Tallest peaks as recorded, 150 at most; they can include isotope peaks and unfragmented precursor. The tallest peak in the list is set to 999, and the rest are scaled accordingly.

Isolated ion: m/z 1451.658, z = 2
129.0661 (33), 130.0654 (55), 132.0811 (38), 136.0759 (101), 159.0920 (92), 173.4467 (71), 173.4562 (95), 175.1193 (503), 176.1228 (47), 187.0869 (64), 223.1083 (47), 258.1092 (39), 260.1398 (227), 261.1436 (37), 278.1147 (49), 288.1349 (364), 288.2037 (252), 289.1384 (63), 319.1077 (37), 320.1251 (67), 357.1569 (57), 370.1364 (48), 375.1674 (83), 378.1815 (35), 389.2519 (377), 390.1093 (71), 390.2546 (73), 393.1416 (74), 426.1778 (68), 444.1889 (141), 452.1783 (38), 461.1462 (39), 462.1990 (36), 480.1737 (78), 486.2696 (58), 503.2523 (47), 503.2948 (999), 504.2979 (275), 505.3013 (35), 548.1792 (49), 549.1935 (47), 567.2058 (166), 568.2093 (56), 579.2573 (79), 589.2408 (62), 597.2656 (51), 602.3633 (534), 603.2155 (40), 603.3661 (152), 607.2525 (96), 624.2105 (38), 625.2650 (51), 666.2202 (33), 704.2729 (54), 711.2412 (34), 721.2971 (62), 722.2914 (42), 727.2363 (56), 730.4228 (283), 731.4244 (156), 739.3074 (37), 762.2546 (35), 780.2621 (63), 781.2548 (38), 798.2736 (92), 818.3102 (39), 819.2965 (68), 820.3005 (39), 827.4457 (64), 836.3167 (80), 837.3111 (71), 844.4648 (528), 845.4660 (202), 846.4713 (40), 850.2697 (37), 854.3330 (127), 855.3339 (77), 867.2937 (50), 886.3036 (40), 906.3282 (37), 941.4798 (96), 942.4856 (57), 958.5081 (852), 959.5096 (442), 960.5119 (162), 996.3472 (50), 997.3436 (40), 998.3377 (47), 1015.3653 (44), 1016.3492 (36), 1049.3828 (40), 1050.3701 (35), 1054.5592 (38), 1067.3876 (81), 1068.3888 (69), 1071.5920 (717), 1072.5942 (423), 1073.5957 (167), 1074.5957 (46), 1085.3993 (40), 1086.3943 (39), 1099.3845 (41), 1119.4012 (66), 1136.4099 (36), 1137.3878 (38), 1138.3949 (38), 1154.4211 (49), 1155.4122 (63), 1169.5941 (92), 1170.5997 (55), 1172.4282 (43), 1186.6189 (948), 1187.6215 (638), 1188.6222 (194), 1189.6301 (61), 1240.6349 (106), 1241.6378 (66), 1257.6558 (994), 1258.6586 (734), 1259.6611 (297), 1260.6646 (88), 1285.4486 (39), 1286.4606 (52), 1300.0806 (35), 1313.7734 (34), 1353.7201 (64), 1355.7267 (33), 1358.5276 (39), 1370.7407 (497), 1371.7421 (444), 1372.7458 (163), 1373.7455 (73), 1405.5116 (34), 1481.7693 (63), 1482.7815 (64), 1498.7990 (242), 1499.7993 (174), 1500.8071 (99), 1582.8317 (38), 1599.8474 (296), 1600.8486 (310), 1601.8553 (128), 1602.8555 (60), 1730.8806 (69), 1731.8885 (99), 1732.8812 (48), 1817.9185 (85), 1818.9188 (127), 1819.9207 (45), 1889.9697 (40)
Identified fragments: 175.12 (y1 +R), 288.20 (y2 +L), 389.25 (y3 +T), 503.29 (y4 +N), 602.36 (y5 +V), 730.42 (y6 +Q), 844.46 (y7 +N), 958.51 (y8 +N), 1071.59 (y9 +L), 1186.62 (y10 +D), 1257.66 (y11 +A), 1370.74 (y12 +L), 1498.80 (y13 +Q), 1599.85 (y14 +T), 1730.88 (y15 +M), 1817.92 (y16 +S), 288.13 (b2 +TW), 375.17 (b3 +S), 462.20 (b4 +S), 625.27 (b5 +Y), 739.31 (b6 +N), 854.33 (b7 +D), 1085.40 (b9 +C[+57.0215]A), 1172.43 (b10 +S), 486.27 (y4-NH3), 827.45 (y7-NH3), 941.48 (y8-NH3), 1054.56 (y9-NH3), 1169.59 (y10-NH3), 1240.63 (y11-NH3), 1353.72 (y12-NH3), 1481.77 (y13-NH3), 1582.83 (y14-NH3), 357.16 (b3-H2O), 444.19 (b4-H2O), 607.25 (b5-H2O), 721.30 (b6-H2O), 836.32 (b7-H2O), 996.35 (b8-H2O), 1067.39 (b9-H2O), 1154.42 (b10-H2O), 1155.41 (b10-NH3), 260.14 (a2), 597.27 (a5), 278.11 (internal YN), 319.11 (internal C[+57.0215]AS), 320.13 (internal SMT), 390.11 (internal NDC[+57.0215]), 393.14 (internal YND), 452.18 (internal SSYN), 461.15 (internal NDC[+57.0215]A), 480.17 (internal SYND), 136.08 (Y immonium), 159.09 (W immonium), 176.12 (y1 iso1), 261.14 (a2 iso1), 289.14 (b2 iso1), 390.25 (y3 iso1), 504.30 (y4 iso1), 505.30 (y4 iso2), 603.37 (y5 iso1), 731.42 (y6 iso1), 845.47 (y7 iso1), 846.47 (y7 iso2), 855.33 (b7 iso1), 942.49 (y8-NH3 iso1), 959.51 (y8 iso1), 960.51 (y8 iso2), 997.34 (b8-H2O iso1), 1068.39 (b9-H2O iso1), 1072.59 (y9 iso1), 1073.60 (y9 iso2), 1074.60 (y9 iso3), 1086.39 (b9 iso1), 1170.60 (y10-NH3 iso1), 1187.62 (y10 iso1), 1188.62 (y10 iso2), 1189.63 (y10 iso3), 1241.64 (y11-NH3 iso1), 1258.66 (y11 iso1), 1259.66 (y11 iso2), 1260.66 (y11 iso3), 1371.74 (y12 iso1), 1372.75 (y12 iso2), 1373.75 (y12 iso3), 1482.78 (y13-NH3 iso1), 1499.80 (y13 iso1), 1500.81 (y13 iso2), 1600.85 (y14 iso1), 1601.86 (y14 iso2), 1602.86 (y14 iso3), 1731.89 (y15 iso1), 1732.88 (y15 iso2), 1818.92 (y16 iso1), 1819.92 (y16 iso2)
Candidate peptides:
- TWSSYNDC[+57.0215]ASMTQLADLNNQVNTLR - 0.99
Molecular formula: C120H188N36O44S2; Calculated monoisotopic mass: 2901.3022 Da; Intensity explained: 87%; Backbone bonds with an ion: 22 of 24; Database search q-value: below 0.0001; Observed mass: 2901.301 Da

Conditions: Sample details: organism: mouse cecal microbiota; treatment: 100% U-13C glucose labelling; medium: deoxygenated M9 medium with 0.3 g/L sodium thioglycolate; setting: anaerobic incubation. The protein sample was treated with trypsin for digestion. Run on Orbitrap Fusion Lumos, fragmented with HCD.